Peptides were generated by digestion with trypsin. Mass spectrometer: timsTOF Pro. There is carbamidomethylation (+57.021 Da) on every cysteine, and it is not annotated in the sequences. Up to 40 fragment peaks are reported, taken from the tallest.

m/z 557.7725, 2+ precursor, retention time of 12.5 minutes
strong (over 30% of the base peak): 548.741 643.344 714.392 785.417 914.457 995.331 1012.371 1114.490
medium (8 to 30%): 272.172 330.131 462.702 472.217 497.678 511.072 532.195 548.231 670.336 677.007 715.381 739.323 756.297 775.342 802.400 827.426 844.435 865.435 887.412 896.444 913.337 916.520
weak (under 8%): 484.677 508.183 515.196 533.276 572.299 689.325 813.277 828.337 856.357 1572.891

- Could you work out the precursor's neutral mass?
  The calculation (m/z − 1.00728) × 2 returns 1113.530 Da.

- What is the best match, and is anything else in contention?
  * AEEAAEELPR	0.99

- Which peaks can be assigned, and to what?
  - y2, 272.172
- b3, 330.131
- y5, 643.344
- y7, 785.417
- y8-H2O, 896.444
- y8, 914.457

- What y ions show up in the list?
  y2, y5, y7 and y8.